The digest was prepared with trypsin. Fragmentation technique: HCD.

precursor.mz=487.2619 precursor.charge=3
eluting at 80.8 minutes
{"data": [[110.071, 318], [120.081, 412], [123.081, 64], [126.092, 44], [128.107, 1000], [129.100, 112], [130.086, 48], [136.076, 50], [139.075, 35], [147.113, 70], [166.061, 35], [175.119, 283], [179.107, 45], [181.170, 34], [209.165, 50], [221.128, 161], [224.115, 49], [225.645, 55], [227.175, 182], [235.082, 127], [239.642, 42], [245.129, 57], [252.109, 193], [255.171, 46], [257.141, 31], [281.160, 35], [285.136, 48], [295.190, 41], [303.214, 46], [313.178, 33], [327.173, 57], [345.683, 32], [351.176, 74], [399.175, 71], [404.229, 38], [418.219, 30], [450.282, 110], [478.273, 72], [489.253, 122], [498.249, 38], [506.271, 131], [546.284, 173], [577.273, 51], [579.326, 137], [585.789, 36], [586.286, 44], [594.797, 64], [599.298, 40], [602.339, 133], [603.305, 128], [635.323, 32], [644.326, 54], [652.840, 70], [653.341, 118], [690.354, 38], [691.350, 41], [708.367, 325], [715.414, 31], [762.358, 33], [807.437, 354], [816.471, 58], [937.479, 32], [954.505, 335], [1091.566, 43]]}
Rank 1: [Acetyl]-LVNHFVEEFKR (probable)
PTMs: acetylation on the N-terminus; Calculated mass: 1458.7619 Da; Precursor error: +1.3 ppm; Matched intensity: 75%; Backbone bonds with an ion: 10 of 10; Neutral mass: 1458.764 Da; Order not shown by the fragments: none
Explained peaks: 175.119 = y1 | 303.214 = y2 | 450.282 = y3 | 225.645 = y3^2 | 579.326 = y4 | 708.367 = y5 | 807.437 = y6 | 954.505 = y7 | 1091.566 = y8 | 546.284 = y8^2 | 603.305 = y9^2 | 652.840 = y10^2 | 255.171 = b2 | 506.271 = b4 | 653.341 = b5 | 327.173 = b5^2 | 281.160 = y4-H2O^2 | 690.354 = y5-H2O | 345.683 = y5-H2O^2 | 937.479 = y7-NH3 | 594.797 = y9-NH3^2 | 644.326 = y10-NH3^2 | 245.129 = b4-NH3^2 | 128.107 = a1 | 227.175 = a2 | 224.115 = internal NH-CO | 252.109 = internal NH | 257.141 = internal HF-CO | 285.136 = internal HF | 351.176 = internal VNH | 399.175 = internal NHF | 498.249 = internal VNHF | 110.071 = immonium H | 120.081 = immonium F